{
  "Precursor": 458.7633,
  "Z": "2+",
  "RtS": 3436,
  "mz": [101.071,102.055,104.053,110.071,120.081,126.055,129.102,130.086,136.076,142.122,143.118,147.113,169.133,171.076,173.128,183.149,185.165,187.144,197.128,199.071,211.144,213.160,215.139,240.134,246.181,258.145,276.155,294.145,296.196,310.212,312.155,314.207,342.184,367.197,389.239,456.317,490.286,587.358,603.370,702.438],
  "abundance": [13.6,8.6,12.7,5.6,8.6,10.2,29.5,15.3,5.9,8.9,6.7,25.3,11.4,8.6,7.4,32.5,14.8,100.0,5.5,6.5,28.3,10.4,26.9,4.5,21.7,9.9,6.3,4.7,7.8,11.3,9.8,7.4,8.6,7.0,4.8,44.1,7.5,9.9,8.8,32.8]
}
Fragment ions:
102.055	a1
104.053	imm M
129.102	y1-18
130.086	y1-17
147.113	y1
199.071	b2-18
246.181	y2
310.212	int(PIV)
312.155	b3-18
342.184	int(LMP)
456.317	y4
587.358	y5
Candidates:
1. ESLMPIVK	secure, 99%
Calculated mass: 915.5099 Da
Intensity explained: 33%
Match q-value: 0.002
Source protein: UTP--glucose-1-phosphate uridylyltransferase (Bm13963, A0A1I9G4L1)
Residues: 233-240
Protein's organism: Brugia malayi
Observed mass: 915.512 Da
Probable second peptide in the scan: TIVLTLEK, charge 2, m/z 458.79; its peaks: b2 215.139, y2 276.155, b3 314.207, y3 389.239, y4 490.286, y5 603.370, y6 702.438

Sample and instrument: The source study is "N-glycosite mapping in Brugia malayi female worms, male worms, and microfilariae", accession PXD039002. This sample is of Brugia malayi origin. The sample: material: microfilariae; time: microfilariae; treatment: PNGase F deglycosylation in 18O water; extract: total tryptic peptides (no enrichment). Protease used: trypsin. Instrument: Q Exactive; fragmentation: HCD.